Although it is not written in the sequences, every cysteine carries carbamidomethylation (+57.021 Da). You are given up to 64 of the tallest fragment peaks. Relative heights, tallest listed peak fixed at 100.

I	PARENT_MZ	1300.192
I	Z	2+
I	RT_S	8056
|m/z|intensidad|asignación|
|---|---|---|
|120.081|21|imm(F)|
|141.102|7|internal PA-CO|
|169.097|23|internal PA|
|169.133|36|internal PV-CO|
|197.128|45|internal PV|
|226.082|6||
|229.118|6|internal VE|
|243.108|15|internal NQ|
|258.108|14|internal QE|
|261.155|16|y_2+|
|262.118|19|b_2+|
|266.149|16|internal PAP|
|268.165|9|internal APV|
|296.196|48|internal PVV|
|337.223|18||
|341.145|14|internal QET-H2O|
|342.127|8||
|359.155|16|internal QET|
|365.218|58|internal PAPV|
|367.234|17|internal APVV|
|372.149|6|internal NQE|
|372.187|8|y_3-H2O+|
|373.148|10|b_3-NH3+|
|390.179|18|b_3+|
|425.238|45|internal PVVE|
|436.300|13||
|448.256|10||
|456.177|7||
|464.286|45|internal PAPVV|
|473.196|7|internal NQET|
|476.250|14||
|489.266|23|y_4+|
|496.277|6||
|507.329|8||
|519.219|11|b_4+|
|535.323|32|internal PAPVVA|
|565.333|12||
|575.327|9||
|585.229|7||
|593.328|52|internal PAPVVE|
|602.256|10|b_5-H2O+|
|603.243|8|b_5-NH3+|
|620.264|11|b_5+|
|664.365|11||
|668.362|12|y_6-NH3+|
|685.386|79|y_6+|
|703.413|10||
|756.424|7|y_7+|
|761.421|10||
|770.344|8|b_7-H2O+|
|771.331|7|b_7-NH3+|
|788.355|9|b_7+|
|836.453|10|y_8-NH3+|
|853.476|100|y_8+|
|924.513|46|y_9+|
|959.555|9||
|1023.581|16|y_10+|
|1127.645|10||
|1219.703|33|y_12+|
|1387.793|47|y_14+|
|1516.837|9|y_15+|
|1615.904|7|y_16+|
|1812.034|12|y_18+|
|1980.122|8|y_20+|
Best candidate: FNQETPAPVVEPAPVVAPAPVVENK (prob. 0.99)
Molecular formula: C119H187N29O36
Monoisotopic mass: 2598.3694 Da
Matched intensity: 86%
Cleavages seen: 16 of 24
Source protein: Outer membrane protein A (ompA, B4EVD6)
Residues: 205-229
Organism: Proteus mirabilis
Precursor neutral mass: 2598.369 Da

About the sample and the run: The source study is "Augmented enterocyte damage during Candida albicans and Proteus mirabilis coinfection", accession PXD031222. Species in the dataset: Candida albicans and Proteus mirabilis HI4320. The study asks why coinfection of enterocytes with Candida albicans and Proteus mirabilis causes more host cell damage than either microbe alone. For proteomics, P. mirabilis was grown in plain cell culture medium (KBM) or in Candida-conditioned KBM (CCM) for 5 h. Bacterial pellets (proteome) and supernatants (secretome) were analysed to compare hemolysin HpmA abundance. Sample details: strain: HI4320; medium: KBM cell culture medium; treatment: none (unconditioned medium); time: 5 h. The digestion used trypsin. Instrument | Q Exactive HF.